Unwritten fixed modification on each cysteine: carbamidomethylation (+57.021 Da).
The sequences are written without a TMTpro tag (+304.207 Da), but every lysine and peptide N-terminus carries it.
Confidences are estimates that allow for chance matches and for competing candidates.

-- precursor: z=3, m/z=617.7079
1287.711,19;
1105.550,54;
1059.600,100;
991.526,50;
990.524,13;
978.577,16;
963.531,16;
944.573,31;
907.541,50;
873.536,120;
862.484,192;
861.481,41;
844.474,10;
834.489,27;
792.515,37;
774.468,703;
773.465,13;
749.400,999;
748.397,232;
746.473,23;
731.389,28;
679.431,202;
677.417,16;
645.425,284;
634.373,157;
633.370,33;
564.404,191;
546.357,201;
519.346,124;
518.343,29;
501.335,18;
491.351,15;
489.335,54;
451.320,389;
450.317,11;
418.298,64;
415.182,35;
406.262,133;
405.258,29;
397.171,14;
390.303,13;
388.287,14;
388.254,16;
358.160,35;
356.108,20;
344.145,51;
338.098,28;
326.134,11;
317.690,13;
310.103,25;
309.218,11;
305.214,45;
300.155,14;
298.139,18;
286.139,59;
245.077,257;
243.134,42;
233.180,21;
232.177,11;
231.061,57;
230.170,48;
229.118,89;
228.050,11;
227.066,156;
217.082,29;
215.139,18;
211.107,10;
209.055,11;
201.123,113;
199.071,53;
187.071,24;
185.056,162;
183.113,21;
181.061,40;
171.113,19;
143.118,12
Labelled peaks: internal-GVE 286.139, internal-EVA 300.155, tag ion 305.214, internal-DLD 344.145, a1 390.303, internal-EVAD 415.182, b1 418.298, y1 451.320, b2 489.335, b3 546.357, y2 564.404, b4 645.425, y3 679.431, a5 746.473, b5 774.468, y4 792.515, b6 873.536, y5 907.541, b7 944.573, y6 978.577, b8 1059.600, b10 1287.711
Shortlist:
1. LAGVEVADLDIK - very strong
Formula: C71[13C]14H145N15[15N]4O25
Theoretical neutral mass: 1850.1010 Da
Precursor mass error: +0.5 ppm
Intensity explained: 43%
Bonds covered: 11 of 11

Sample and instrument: The sample material stems from Python bivittatus. Ventricle lysed in SDS buffer, reduced/alkylated, SP3 digestion with Lys-C/trypsin, TMTpro 16-plex labelling, high-pH reversed-phase fractionation into 12 fractions, nano C18 LC on Q Exactive HF-X, HCD MS2 data-dependent top-15. Experimental condition: material: heart ventricle tissue; mixed: pooled feeding timepoints (TMT multiplex). Peptides were produced with trypsin as the protease. Acquisition instrument: Q Exactive HF-X. Where isotope peaks gave a fragment's charge, it was converted to its singly charged m/z.